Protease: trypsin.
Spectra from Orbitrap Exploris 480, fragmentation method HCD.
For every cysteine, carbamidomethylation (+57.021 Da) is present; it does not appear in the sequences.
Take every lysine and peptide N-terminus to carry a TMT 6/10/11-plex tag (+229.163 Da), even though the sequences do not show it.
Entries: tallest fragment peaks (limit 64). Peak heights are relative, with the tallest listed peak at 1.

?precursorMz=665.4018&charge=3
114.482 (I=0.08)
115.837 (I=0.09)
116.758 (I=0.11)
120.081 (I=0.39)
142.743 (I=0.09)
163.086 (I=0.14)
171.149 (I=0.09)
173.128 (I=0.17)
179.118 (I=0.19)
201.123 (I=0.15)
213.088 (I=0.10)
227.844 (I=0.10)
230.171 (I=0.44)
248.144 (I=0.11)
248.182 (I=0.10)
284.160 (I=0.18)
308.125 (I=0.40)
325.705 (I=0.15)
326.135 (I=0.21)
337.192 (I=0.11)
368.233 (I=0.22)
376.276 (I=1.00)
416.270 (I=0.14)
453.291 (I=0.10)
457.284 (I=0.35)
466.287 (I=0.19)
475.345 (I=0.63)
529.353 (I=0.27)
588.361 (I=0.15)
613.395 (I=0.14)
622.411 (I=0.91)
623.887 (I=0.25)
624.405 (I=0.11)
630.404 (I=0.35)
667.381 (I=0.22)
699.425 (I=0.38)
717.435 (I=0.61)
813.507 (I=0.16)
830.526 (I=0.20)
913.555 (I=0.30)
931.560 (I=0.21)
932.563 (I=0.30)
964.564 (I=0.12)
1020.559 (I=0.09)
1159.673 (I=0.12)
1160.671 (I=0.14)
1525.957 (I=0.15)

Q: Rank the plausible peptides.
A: VSITSITVENVFVK
Match confidence: very high, 99%

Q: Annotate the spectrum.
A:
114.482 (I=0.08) [unknown]
115.837 (I=0.09) [unknown]
116.758 (I=0.11) [unknown]
120.081 (I=0.39) [immonium F]
142.743 (I=0.09) [unknown]
163.086 (I=0.14) [unknown]
171.149 (I=0.09) [unknown]
173.128 (I=0.17) [int SI-CO]
179.118 (I=0.19) [unknown]
201.123 (I=0.15) [int SI]
213.088 (I=0.10) [unknown]
227.844 (I=0.10) [unknown]
230.171 (I=0.44) [intact tag]
248.144 (I=0.11) [unknown]
248.182 (I=0.10) [unknown]
284.160 (I=0.18) [unknown]
308.125 (I=0.40) [unknown]
325.705 (I=0.15) [unknown]
326.135 (I=0.21) [unknown]
337.192 (I=0.11) [unknown]
368.233 (I=0.22) [unknown]
376.276 (I=1.00) [y1]
416.270 (I=0.14) [b2]
453.291 (I=0.10) [unknown]
457.284 (I=0.35) [unknown]
466.287 (I=0.19) [unknown]
475.345 (I=0.63) [y2]
529.353 (I=0.27) [b3]
588.361 (I=0.15) [unknown]
613.395 (I=0.14) [unknown]
622.411 (I=0.91) [y3]
623.887 (I=0.25) [unknown]
624.405 (I=0.11) [unknown]
630.404 (I=0.35) [b4]
667.381 (I=0.22) [unknown]
699.425 (I=0.38) [b5-H2O]
717.435 (I=0.61) [b5]
813.507 (I=0.16) [unknown]
830.526 (I=0.20) [b6]
913.555 (I=0.30) [b7-H2O]
931.560 (I=0.21) [b7]
932.563 (I=0.30) [unknown]
964.564 (I=0.12) [y6]
1020.559 (I=0.09) [unknown]
1159.673 (I=0.12) [b9]
1160.671 (I=0.14) [b9 13C]
1525.957 (I=0.15) [unknown]

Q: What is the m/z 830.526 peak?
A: mz=830.526; ion=b6; description=the first 6 residues (VSITSI), charge 1+

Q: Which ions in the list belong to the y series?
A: y1, y2, y3 and y6.

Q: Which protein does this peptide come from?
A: Complement C5 (C5, P01031), residues 1563 to 1576.

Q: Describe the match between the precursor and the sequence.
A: The computed m/z is 665.4028; the error is therefore -1.5 ppm.